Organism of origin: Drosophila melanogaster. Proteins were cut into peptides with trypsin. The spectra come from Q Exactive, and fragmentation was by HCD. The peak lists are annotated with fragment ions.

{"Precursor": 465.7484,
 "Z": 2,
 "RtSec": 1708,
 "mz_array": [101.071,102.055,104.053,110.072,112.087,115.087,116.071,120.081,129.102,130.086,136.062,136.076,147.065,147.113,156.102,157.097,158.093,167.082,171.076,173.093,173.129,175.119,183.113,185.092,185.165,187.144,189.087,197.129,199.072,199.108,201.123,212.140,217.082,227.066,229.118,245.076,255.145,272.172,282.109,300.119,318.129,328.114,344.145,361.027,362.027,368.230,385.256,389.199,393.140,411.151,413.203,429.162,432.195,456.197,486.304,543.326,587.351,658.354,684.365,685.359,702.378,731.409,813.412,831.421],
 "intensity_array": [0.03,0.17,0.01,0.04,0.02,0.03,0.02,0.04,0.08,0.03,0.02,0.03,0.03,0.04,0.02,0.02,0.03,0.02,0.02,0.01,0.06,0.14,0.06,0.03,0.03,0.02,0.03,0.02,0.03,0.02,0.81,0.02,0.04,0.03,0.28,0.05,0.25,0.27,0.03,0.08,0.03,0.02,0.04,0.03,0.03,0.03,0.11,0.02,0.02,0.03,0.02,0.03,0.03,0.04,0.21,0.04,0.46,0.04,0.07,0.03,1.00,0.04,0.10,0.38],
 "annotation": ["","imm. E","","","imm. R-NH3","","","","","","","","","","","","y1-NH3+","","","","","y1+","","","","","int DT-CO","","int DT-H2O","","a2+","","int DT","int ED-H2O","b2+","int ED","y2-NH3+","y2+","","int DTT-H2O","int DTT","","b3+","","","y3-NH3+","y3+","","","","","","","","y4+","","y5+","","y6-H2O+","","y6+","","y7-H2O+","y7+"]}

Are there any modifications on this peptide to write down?
None to report.

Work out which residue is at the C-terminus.
The residue is arginine (R).

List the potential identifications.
{"VEDTTLPR": "very strong, 99%"}

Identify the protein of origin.
Protein abnormal spindle (asp, Q9VC45), residues 521 to 528; it is shared, with other genes numbering 1.